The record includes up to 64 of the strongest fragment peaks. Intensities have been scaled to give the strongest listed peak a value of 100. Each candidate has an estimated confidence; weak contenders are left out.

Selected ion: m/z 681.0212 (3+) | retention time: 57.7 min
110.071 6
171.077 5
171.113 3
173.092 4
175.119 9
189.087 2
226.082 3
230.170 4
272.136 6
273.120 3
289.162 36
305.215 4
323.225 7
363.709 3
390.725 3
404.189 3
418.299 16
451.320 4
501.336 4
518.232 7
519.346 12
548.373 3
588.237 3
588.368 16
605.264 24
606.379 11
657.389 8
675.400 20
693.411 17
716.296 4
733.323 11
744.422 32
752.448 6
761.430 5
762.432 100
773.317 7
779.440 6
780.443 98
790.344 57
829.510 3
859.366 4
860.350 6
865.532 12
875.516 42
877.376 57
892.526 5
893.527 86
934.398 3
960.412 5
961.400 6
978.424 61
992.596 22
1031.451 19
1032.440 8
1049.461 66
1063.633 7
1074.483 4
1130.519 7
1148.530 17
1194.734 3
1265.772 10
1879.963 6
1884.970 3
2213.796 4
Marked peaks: 175.12 (y1 +R), 289.16 (y2 +N), 404.19 (y3 +D), 518.23 (y4 +N), 605.26 (y5 +S), 733.32 (y6 +Q), 790.34 (y7 +G), 877.38 (y8 +S), 978.42 (y9 +T), 1049.46 (y10 +A), 1148.53 (y11 +V), 418.30 (b1 +(tmtpro)-I), 519.35 (b2 +T), 606.38 (b3 +S), 693.41 (b4 +S), 780.44 (b5 +S), 893.53 (b6 +L), 992.60 (b7 +V), 1063.63 (b8 +A), 272.14 (y2-NH3), 588.24 (y5-NH3), 716.30 (y6-NH3), 773.32 (y7-NH3), 859.37 (y8-H2O), 860.35 (y8-NH3), 960.41 (y9-H2O), 961.40 (y9-NH3), 1031.45 (y10-H2O), 1032.44 (y10-NH3), 1130.52 (y11-H2O), 501.34 (b2-H2O), 588.37 (b3-H2O), 675.40 (b4-H2O), 762.43 (b5-H2O), 875.52 (b6-H2O), 752.45 (a5), 865.53 (a6), 171.08 (int. TS-H2O), 171.11 (int. VA), 173.09 (int. AT), 189.09 (int. TS), 273.12 (int. SGQ), 305.22 (tag ion)
Likeliest peptide: (tmtpro)-ITSSSLVATSGQSNDNR
Confidence: 99%
Runners-up: none
PTMs: a TMTpro tag on the N-terminus
Molecular formula: C76[13C]7H142N24[15N]2O33
Calculated mass: 2040.0408 Da
Intensity explained: 88%
Source protein: Dmx-like 2 (Dmxl2, F1M3W5)
Taxon: Rattus norvegicus
Observed mass: 2040.042 Da
Order not fixed by the main ion series: none

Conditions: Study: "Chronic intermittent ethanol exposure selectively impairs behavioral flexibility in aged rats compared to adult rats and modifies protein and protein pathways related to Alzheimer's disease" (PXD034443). The origin of the sample is Rattus norvegicus. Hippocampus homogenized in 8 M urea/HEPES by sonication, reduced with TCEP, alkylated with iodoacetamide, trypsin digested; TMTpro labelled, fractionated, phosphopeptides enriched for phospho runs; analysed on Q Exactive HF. Conditions of this sample: material: hippocampus; time: young adult (8 weeks old at start); tmt mix: ethanol gavage and water gavage rats; fraction: 3. The digesting enzyme was trypsin. Acquisition instrument: Q Exactive HF.